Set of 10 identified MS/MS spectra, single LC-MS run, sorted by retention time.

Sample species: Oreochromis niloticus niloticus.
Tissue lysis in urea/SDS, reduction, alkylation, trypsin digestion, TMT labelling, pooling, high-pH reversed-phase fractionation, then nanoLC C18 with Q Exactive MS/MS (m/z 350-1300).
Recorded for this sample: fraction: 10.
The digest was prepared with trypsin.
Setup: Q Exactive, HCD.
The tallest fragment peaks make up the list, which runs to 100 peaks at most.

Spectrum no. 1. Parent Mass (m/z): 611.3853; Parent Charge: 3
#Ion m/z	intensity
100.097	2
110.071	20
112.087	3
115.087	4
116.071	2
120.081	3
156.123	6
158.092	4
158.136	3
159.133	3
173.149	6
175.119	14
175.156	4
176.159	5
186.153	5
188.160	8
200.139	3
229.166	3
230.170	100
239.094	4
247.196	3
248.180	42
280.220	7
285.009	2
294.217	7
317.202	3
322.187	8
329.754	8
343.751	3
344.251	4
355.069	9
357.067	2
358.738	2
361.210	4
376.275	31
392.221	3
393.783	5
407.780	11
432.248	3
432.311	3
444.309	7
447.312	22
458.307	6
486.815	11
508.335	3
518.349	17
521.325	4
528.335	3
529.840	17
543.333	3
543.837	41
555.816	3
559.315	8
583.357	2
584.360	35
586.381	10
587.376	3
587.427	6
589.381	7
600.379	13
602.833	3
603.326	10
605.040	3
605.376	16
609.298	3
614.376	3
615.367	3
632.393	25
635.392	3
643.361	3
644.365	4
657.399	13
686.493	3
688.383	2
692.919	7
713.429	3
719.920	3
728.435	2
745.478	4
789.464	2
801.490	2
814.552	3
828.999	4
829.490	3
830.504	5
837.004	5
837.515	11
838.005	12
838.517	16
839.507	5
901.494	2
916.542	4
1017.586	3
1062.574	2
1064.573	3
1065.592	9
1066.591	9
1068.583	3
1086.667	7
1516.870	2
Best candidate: (+229.16)-K(+229.16)VQTGNINAAK(+229.16) isolated at M+1
Confidence: 0.99
Mods: a TMT 6/10/11-plex tag on the N-terminus, a TMT 6/10/11-plex tag on K1 and a TMT 6/10/11-plex tag on K11
Calculated mass: 1830.1296 Da
Share of listed intensity explained: 46%
Bonds covered: 10 of 10
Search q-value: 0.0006
Source protein: T-complex protein 1 subunit gamma (CCT3, A0A669CPW7)
Position in protein: 17-27
Taxon: Oreochromis niloticus
Measured neutral mass: 1831.134 Da (M+1 peak)
Matched peaks:
  376.275 y1
  447.312 y2
  518.349 y3
  632.393 y4
  745.478 y5
  916.542 y7
  1017.586 y8
  587.427 b1
  294.217 b1^2+
  686.493 b2
  343.751 b2^2+
  814.552 b3
  407.780 b3^2+
  458.307 b4^2+
  486.815 b5^2+
  1086.667 b6
  543.837 b6^2+
  600.379 b7^2+
  657.399 b8^2+
  692.919 b9^2+
  728.435 b10^2+
  615.367 y4-17
  719.920 b10-17^2+
  605.040 precursor-18^3+
  605.376 precursor-17^3+
  230.170 whole tag
  344.251 b2^2+ isotope

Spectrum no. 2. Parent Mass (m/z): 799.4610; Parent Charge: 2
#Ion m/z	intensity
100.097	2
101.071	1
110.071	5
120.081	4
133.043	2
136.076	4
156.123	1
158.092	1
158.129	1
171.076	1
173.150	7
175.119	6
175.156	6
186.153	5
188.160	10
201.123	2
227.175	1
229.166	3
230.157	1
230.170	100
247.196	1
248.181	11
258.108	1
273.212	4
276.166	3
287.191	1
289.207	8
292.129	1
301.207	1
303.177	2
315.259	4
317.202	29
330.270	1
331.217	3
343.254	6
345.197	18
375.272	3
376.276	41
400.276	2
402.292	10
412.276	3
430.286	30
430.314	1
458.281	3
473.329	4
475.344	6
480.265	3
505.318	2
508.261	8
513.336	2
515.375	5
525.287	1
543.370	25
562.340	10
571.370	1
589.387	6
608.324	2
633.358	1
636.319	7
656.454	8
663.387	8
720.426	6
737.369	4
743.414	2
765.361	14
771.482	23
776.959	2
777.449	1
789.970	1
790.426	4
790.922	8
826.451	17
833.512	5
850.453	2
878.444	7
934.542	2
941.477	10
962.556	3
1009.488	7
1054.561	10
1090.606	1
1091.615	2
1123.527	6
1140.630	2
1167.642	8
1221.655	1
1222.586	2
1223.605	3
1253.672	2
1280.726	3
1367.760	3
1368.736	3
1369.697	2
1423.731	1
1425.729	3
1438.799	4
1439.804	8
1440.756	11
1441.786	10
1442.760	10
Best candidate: (+229.16)-SIIIDYTGEK(+229.16) isolated at M+1
Confidence: 0.90
Mods: a TMT 6/10/11-plex tag on the N-terminus and a TMT 6/10/11-plex tag on K10
Calculated mass: 1595.9176 Da
Share of listed intensity explained: 54%
Bonds covered: 9 of 9
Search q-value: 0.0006
Source protein: Nucleolin (ncl, I3K3Q2)
Position in protein: 441-450
Taxon: Oreochromis niloticus
Measured neutral mass: 1596.907 Da (M+1 peak)
Matched peaks:
  376.276 y1
  505.318 y2
  562.340 y3
  663.387 y4
  826.451 y5
  941.477 y6
  1054.561 y7
  1167.642 y8
  1280.726 y9
  317.202 b1
  430.286 b2
  543.370 b3
  656.454 b4
  771.482 b5
  934.542 b6
  1221.655 b9
  412.276 b2-18
  289.207 a1
  402.292 a2
  515.375 a3
  136.076 imm Y
  230.170 whole tag

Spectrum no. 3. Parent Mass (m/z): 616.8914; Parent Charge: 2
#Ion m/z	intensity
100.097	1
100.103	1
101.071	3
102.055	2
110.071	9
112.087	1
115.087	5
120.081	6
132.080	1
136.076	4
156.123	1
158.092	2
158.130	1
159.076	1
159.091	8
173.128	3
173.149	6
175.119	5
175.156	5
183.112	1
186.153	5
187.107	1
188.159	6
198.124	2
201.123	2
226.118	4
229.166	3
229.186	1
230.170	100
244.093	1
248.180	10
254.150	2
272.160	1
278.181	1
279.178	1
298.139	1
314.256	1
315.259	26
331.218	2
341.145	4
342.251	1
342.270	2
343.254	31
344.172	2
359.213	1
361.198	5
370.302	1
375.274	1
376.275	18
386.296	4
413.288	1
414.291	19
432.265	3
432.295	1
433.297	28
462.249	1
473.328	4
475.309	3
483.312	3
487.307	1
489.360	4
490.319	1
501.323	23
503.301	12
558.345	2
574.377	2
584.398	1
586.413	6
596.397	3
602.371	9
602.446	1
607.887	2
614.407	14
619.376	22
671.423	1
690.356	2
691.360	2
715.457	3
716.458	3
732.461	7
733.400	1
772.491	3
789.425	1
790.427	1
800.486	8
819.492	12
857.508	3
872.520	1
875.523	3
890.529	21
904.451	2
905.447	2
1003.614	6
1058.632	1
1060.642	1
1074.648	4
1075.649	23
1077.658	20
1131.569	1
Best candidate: (+229.16)-IASLWGK(+229.16)
Confidence: 0.99
Mods: a TMT 6/10/11-plex tag on the N-terminus and a TMT 6/10/11-plex tag on K7
Calculated mass: 1231.7694 Da
Share of listed intensity explained: 62%
Bonds covered: 6 of 6
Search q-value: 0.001
Source protein: Hemoglobin subunit epsilon 1 (HBE1, A0A669B8U4)
Position in protein: 72-78
Taxon: Oreochromis niloticus
Measured neutral mass: 1231.768 Da
Matched peaks:
  376.275 y1
  433.297 y2
  619.376 y3
  732.461 y4
  819.492 y5
  890.529 y6
  343.254 b1
  414.291 b2
  501.323 b3
  614.407 b4
  800.486 b5
  857.508 b6
  872.520 y6-18
  483.312 b3-18
  596.397 b4-18
  315.259 a1
  386.296 a2
  473.328 a3
  586.413 a4
  772.491 a5
  607.887 precursor-18^2+
  159.076 internal-AS
  173.128 internal-SL-28
  183.112 internal-SL-18
  201.123 internal-SL
  254.150 internal-ASL-18
  272.160 internal-ASL
  159.091 imm W
  230.170 whole tag

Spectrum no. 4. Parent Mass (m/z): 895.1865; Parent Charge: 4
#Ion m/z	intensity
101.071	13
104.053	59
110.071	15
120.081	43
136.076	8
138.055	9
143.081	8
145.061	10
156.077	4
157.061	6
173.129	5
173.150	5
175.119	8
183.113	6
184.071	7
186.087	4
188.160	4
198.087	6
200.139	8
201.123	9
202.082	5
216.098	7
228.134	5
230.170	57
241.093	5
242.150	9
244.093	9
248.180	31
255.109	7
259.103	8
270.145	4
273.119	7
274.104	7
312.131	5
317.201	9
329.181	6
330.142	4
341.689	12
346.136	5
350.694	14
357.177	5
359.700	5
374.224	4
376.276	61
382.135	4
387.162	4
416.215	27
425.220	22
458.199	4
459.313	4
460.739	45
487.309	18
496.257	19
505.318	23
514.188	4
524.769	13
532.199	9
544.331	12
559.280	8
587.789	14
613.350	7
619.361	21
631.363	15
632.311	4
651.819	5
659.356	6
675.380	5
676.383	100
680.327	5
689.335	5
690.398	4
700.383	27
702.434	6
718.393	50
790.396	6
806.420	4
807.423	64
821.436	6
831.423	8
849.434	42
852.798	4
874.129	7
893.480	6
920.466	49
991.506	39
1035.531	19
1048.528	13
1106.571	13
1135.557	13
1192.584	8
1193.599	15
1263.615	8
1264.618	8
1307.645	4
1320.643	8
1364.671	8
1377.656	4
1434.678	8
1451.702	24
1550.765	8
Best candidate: (+229.16)-SGLGSSMAAGSGAGGFSSSIQVSGNSADIMGNEK(+229.16) isolated at M+1
Confidence: 0.95
Mods: a TMT 6/10/11-plex tag on the N-terminus and a TMT 6/10/11-plex tag on K34
Calculated mass: 3575.7238 Da
Share of listed intensity explained: 77%
Bonds covered: 27 of 33
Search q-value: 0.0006
Source protein: Keratin 18a, tandem duplicate 1 (krt18a.1, I3JRH6)
Position in protein: 69-102
Taxon: Oreochromis niloticus
Measured neutral mass: 3576.717 Da (M+1 peak)
Matched peaks:
  376.276 y1
  505.318 y2
  619.361 y3
  676.383 y4
  807.423 y5
  1035.531 y7
  1106.571 y8
  1193.599 y9
  1307.645 y10
  1364.671 y11
  1451.702 y12
  1550.765 y13
  317.201 b1
  374.224 b2
  487.309 b3
  544.331 b4
  631.363 b5
  718.393 b6
  849.434 b7
  920.466 b8
  991.506 b9
  1048.528 b10
  1135.557 b11
  1192.584 b12
  1263.615 b13
  1320.643 b14
  1377.656 b15
  659.356 y4-17
  790.396 y5-17
  1434.678 y12-17
  613.350 b5-18
  700.383 b6-18
  831.423 b7-18
  459.313 a3
  690.398 a6
  821.436 a7
  143.081 internal-AA
  145.061 internal-GS
  173.129 internal-SI-28
  183.113 internal-SI-18
  184.071 internal-NS-18
  186.087 internal-GAG
  198.087 internal-AGS-18
  200.139 internal-QV-28
  201.123 internal-SI
  202.082 internal-NS
  216.098 internal-AGS
  228.134 internal-QV
  241.093 internal-SGN-18
  242.150 internal-IQ
  244.093 internal-NE
  255.109 internal-NSA-18
  259.103 internal-SGN
  273.119 internal-NSA
  274.104 internal-SAD
  329.181 internal-SIQ
  330.142 internal-GNSA
  346.136 internal-SGNS
  416.215 internal-SSIQ
  101.071 imm Q
  104.053 imm M
  120.081 imm F
  230.170 whole tag
  1264.618 b13 isotope

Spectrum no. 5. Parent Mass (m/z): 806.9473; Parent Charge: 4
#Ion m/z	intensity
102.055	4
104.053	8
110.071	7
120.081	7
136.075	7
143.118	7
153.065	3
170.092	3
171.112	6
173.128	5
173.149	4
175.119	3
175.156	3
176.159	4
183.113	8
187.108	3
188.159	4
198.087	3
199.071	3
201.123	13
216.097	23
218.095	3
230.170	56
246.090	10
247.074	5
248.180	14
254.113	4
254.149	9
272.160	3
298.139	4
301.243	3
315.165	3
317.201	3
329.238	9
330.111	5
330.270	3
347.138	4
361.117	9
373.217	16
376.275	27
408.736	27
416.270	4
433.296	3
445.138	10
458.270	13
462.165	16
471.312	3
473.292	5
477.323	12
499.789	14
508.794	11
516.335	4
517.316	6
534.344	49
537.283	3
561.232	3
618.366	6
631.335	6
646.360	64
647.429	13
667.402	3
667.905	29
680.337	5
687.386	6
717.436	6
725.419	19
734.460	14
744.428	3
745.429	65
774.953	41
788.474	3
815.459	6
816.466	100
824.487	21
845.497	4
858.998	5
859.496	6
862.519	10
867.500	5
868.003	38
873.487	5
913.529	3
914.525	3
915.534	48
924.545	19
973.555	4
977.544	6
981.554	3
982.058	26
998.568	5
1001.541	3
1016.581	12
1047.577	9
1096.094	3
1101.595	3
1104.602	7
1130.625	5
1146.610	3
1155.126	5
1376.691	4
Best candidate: (+229.16)-VSTEVAVTNMDLSVVDK(+229.16)DQSIGTK(+229.16) isolated at M+1
Confidence: 0.99
Mods: a TMT 6/10/11-plex tag on the N-terminus, a TMT 6/10/11-plex tag on K17 and a TMT 6/10/11-plex tag on K24
Calculated mass: 3222.7626 Da
Share of listed intensity explained: 80%
Bonds covered: 23 of 23
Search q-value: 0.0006
Source protein: Dolichyl-diphosphooligosaccharide--protein glycosyltransferase subunit 2 (RPN2, A0A669BH19)
Position in protein: 376-399
Taxon: Oreochromis niloticus
Measured neutral mass: 3223.760 Da (M+1 peak)
Matched peaks:
  376.275 y1
  477.323 y2
  534.344 y3
  647.429 y4
  734.460 y5
  862.519 y6
  977.544 y7
  667.905 y8^2+
  725.419 y9^2+
  774.953 y10^2+
  824.487 y11^2+
  868.003 y12^2+
  924.545 y13^2+
  982.058 y14^2+
  1047.577 y15^2+
  1104.602 y16^2+
  1155.126 y17^2+
  329.238 b1
  416.270 b2
  517.316 b3
  646.360 b4
  745.429 b5
  816.466 b6
  915.534 b7
  1016.581 b8
  1130.625 b9
  1376.691 b11
  516.335 y3-18
  717.436 y5-17
  845.497 y6-17
  858.998 y12-18^2+
  859.496 y12-17^2+
  1096.094 y16-17^2+
  1146.610 y17-17^2+
  998.568 b8-18
  301.243 a1
  618.366 a4
  788.474 a6
  143.118 internal-VA-28
  171.112 internal-VA
  173.128 internal-VT-28
  183.113 internal-VT-18
  187.108 internal-SV
  198.087 internal-TN-18
  201.123 internal-VT
  216.097 internal-TN
  218.095 internal-NM-28
  246.090 internal-NM
  247.074 internal-MD
  254.149 internal-AVT-18
  272.160 internal-AVT
  315.165 internal-VTN
  347.138 internal-TNM
  361.117 internal-NMD
  462.165 internal-TNMD
  473.292 internal-DK(+229.16)
  687.386 internal-VDK(+229.16)D
  102.055 imm E
  104.053 imm M
  230.170 whole tag

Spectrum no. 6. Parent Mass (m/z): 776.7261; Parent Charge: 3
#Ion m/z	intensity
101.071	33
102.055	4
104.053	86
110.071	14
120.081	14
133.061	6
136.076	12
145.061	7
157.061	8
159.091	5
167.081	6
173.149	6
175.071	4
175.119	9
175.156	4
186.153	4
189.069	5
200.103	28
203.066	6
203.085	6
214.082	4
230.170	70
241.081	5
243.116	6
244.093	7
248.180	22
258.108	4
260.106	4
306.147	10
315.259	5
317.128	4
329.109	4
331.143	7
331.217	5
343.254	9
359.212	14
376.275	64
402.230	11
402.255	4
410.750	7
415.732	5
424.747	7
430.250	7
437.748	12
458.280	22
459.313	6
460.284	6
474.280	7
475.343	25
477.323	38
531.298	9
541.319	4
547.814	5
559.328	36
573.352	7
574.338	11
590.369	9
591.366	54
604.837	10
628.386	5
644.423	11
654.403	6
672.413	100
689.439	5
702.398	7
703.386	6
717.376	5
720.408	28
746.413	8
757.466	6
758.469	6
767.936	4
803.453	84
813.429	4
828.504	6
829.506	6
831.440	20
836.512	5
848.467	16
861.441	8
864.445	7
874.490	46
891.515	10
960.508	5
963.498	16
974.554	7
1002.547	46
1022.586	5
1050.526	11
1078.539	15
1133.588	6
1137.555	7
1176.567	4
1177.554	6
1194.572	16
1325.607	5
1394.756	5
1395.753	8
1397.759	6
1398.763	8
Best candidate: (+229.16)-IDTLMAQMGSSDQENTK(+229.16) isolated at M+1
Confidence: 0.99
Mods: a TMT 6/10/11-plex tag on the N-terminus and a TMT 6/10/11-plex tag on K17
Calculated mass: 2326.1550 Da
Share of listed intensity explained: 70%
Bonds covered: 16 of 16
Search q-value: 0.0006
Source protein: Golgin subfamily A member 4 (si:ch211-14a17.10, A0A669CZR7)
Taxon: Oreochromis niloticus
Measured neutral mass: 2327.156 Da (M+1 peak)
Matched peaks:
  376.275 y1
  477.323 y2
  591.366 y3
  720.408 y4
  848.467 y5
  963.498 y6
  1050.526 y7
  1137.555 y8
  1194.572 y9
  1325.607 y10
  343.254 b1
  458.280 b2
  559.328 b3
  672.413 b4
  803.453 b5
  874.490 b6
  1002.547 b7
  1133.588 b8
  459.313 y2-18
  573.352 y3-18
  574.338 y3-17
  702.398 y4-18
  703.386 y4-17
  831.440 y5-17
  415.732 y5-18^2+
  1176.567 y9-18
  1177.554 y9-17
  541.319 b3-18
  654.403 b4-18
  315.259 a1
  974.554 a7
  145.061 internal-GS
  157.061 internal-SS-18
  175.071 internal-SS
  189.069 internal-MG
  200.103 internal-AQ
  203.066 internal-SD
  203.085 internal-MA
  244.093 internal-DQ
  258.108 internal-QE
  260.106 internal-QM
  317.128 internal-QMG
  331.143 internal-MAQ
  101.071 imm Q
  102.055 imm E
  104.053 imm M
  230.170 whole tag

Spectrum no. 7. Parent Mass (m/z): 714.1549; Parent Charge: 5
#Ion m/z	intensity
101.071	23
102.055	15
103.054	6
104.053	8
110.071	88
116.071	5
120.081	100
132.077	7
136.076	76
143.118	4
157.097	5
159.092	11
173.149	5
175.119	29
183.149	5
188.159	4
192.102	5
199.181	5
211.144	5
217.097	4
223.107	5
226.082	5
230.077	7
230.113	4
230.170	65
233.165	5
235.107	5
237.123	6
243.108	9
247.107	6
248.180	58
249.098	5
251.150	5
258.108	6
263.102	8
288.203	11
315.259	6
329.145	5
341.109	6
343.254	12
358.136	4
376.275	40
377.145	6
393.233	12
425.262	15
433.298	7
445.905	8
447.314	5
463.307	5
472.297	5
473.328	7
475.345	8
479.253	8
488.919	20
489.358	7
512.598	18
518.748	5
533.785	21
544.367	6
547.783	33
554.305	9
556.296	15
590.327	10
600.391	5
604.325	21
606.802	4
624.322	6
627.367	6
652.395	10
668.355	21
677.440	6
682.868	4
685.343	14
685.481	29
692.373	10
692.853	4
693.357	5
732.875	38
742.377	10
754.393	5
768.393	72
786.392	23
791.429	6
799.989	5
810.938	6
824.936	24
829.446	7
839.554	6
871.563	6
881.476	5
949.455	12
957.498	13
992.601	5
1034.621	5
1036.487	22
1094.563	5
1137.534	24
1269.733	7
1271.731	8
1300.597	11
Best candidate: (+229.16)-LEGYHQHIQEALIFDNQYTSYTMEHLR isolated at M+1
Confidence: 0.95
Mods: a TMT 6/10/11-plex tag on the N-terminus
Calculated mass: 3564.7299 Da
Share of listed intensity explained: 66%
Bonds covered: 21 of 26
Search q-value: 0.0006
Source protein: Actinin alpha 4 (ACTN4, A0A669F440)
Position in protein: 695-721
Taxon: Oreochromis niloticus
Measured neutral mass: 3565.738 Da (M+1 peak)
Matched peaks:
  175.119 y1
  288.203 y2
  425.262 y3
  554.305 y4
  685.343 y5
  786.392 y6
  949.455 y7
  1036.487 y8
  518.748 y8^2+
  1137.534 y9
  1300.597 y10
  343.254 b1
  472.297 b2
  829.446 b5
  957.498 b6
  479.253 b6^2+
  1094.563 b7
  547.783 b7^2+
  604.325 b8^2+
  668.355 b9^2+
  445.905 b9^3+
  732.875 b10^2+
  488.919 b10^3+
  768.393 b11^2+
  512.598 b11^3+
  824.936 b12^2+
  881.476 b13^2+
  315.259 a1
  230.077 internal-DN
  230.113 internal-QE-28
  235.107 internal-FD-28
  243.108 internal-NQ
  251.150 internal-HI
  258.108 internal-QE
  263.102 internal-FD
  329.145 internal-QEA
  358.136 internal-DNQ
  377.145 internal-FDN
  101.071 imm Q
  102.055 imm E
  104.053 imm M
  110.071 imm H
  120.081 imm F
  136.076 imm Y
  230.170 whole tag

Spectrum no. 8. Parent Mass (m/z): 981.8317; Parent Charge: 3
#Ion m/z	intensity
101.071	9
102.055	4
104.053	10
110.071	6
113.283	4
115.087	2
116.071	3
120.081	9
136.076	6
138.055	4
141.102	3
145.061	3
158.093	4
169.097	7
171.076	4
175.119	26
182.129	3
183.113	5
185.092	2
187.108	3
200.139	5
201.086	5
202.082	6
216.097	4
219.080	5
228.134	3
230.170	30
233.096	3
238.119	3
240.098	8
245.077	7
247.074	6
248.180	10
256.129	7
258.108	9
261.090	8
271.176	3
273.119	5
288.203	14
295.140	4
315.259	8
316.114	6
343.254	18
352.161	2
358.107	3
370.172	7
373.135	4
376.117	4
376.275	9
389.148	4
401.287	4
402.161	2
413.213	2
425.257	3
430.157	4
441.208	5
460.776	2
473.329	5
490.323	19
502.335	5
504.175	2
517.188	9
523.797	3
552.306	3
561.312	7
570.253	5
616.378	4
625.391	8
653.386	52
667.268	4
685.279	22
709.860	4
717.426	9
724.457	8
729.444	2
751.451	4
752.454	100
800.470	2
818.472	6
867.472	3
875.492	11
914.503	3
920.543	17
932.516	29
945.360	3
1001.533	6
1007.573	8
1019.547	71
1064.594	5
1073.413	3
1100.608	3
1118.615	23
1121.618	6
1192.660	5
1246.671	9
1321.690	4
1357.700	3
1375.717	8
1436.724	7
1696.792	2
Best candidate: (+229.16)-IFYVPASGGAEDMEQVSGGTTNTILR isolated at M+1
Confidence: 0.99
Mods: a TMT 6/10/11-plex tag on the N-terminus
Calculated mass: 2941.4694 Da
Share of listed intensity explained: 82%
Bonds covered: 24 of 25
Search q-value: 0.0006
Source protein: Collagen alpha-1(XII) chain (col12a1b, A0A669BA85)
Position in protein: 2287-2312
Taxon: Oreochromis niloticus
Measured neutral mass: 2942.473 Da (M+1 peak)
Matched peaks:
  175.119 y1
  288.203 y2
  401.287 y3
  502.335 y4
  616.378 y5
  717.426 y6
  818.472 y7
  875.492 y8
  932.516 y9
  1019.547 y10
  1118.615 y11
  1246.671 y12
  1375.717 y13
  343.254 b1
  490.323 b2
  653.386 b3
  752.454 b4
  920.543 b6
  1007.573 b7
  1064.594 b8
  1121.618 b9
  1192.660 b10
  1321.690 b11
  1436.724 b12
  158.093 y1-17
  271.176 y2-17
  914.503 y9-18
  1001.533 y10-18
  1100.608 y11-18
  1357.700 y13-18
  315.259 a1
  625.391 a3
  724.457 a4
  141.102 internal-PA-28
  145.061 internal-SG
  169.097 internal-PA
  187.108 internal-VS
  200.139 internal-QV-28
  201.086 internal-AE
  202.082 internal-SGG
  216.097 internal-TN
  219.080 internal-DM-28
  228.134 internal-QV
  233.096 internal-ME-28
  238.119 internal-PAS-18
  240.098 internal-EQ-18
  245.077 internal-ED
  247.074 internal-DM
  256.129 internal-PAS
  258.108 internal-EQ
  261.090 internal-ME
  273.119 internal-ASGG
  316.114 internal-AED
  358.107 internal-EDM-18
  370.172 internal-PASGG
  373.135 internal-GAED
  376.117 internal-EDM
  389.148 internal-MEQ
  441.208 internal-PASGGA
  504.175 internal-DMEQ
  101.071 imm Q
  102.055 imm E
  104.053 imm M
  120.081 imm F
  136.076 imm Y
  230.170 whole tag

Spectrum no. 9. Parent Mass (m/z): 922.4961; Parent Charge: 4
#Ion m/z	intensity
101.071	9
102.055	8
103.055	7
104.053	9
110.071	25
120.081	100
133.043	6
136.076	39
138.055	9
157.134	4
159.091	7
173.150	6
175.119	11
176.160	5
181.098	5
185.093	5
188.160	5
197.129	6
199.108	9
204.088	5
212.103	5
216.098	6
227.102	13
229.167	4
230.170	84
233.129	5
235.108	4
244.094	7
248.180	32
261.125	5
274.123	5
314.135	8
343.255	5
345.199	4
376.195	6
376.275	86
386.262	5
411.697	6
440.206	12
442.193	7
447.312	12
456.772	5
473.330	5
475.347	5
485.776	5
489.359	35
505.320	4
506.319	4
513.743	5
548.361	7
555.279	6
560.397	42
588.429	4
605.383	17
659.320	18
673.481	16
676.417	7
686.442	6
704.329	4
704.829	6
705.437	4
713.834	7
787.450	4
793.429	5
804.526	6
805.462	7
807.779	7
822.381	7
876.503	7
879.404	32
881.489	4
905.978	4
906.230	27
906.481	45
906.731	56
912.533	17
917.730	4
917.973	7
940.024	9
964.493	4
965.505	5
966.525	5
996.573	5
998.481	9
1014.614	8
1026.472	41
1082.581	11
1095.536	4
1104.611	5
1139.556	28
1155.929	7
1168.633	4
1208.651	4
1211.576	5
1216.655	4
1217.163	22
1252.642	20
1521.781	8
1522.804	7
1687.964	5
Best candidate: (+229.16)-DEGQYGFLLPESQIK(+229.16)PTC(+57.02)EETMLAIK(+229.16) isolated at M+2
Confidence: 0.99
Mods: a TMT 6/10/11-plex tag on the N-terminus, a TMT 6/10/11-plex tag on K15, carbamidomethylation on C18 and a TMT 6/10/11-plex tag on K26
Calculated mass: 3683.9399 Da
Share of listed intensity explained: 59%
Bonds covered: 16 of 25
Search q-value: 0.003
Source protein: Carboxypeptidase B (CPB1, I3JEU4)
Position in protein: 380-405
Taxon: Oreochromis niloticus
Measured neutral mass: 3685.955 Da (M+2 peak)
Matched peaks:
  376.275 y1
  489.359 y2
  560.397 y3
  673.481 y4
  804.526 y5
  1521.781 y11
  940.024 y12^2+
  996.573 y13^2+
  1168.633 y16^2+
  1217.163 y17^2+
  345.199 b1
  659.320 b4
  822.381 b5
  879.404 b6
  1026.472 b7
  1139.556 b8
  1252.642 b9
  1082.581 b15^2+
  1208.651 y17-17^2+
  998.481 a7
  917.730 precursor-17^4+
  181.098 internal-PT-18
  199.108 internal-PT
  216.098 internal-SQ
  227.102 internal-PE
  314.135 internal-PES
  442.193 internal-PESQ
  555.279 internal-PESQI
  686.442 internal-SQIK(+229.16)
  912.533 internal-PESQIK(+229.16)
  101.071 imm Q
  102.055 imm E
  104.053 imm M
  120.081 imm F
  133.043 imm C(cam)
  136.076 imm Y
  230.170 whole tag
  917.973 precursor-17^4+ isotope

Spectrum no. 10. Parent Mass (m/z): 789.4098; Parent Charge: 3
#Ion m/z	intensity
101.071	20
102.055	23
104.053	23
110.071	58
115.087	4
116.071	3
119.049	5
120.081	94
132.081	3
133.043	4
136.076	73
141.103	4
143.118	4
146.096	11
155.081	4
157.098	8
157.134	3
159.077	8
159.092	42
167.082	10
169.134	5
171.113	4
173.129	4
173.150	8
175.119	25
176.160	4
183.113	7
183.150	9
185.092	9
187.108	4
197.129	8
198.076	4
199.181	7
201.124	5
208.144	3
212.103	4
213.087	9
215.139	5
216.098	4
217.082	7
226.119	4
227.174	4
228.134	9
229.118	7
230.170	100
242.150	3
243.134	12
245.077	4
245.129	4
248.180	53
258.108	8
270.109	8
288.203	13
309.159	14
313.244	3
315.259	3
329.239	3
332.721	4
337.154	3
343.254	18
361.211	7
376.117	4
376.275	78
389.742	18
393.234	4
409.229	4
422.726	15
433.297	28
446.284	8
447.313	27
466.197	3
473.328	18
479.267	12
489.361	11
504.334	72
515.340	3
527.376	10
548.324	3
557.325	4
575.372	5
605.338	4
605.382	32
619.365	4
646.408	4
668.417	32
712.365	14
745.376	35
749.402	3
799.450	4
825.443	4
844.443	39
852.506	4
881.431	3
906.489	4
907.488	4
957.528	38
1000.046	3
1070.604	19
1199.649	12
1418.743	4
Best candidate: (+229.16)-MGPTEVLIEMEDWTGAK(+229.16) isolated at M+1
Confidence: 0.99
Mods: a TMT 6/10/11-plex tag on the N-terminus and a TMT 6/10/11-plex tag on K17
Calculated mass: 2364.2111 Da
Share of listed intensity explained: 39%
Bonds covered: 11 of 16
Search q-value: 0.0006
Source protein: Fibrinogen beta chain (fgb, I3K9D6)
Position in protein: 356-372
Taxon: Oreochromis niloticus
Measured neutral mass: 2365.208 Da (M+1 peak)
Matched peaks:
  376.275 y1
  447.313 y2
  504.334 y3
  605.382 y4
  906.489 y6
  361.211 b1
  745.376 b5
  844.443 b6
  957.528 b7
  1070.604 b8
  1199.649 b9
  376.117 internal-MED
  102.055 imm E
  104.053 imm M
  159.092 imm W
  230.170 whole tag
  907.488 y6 isotope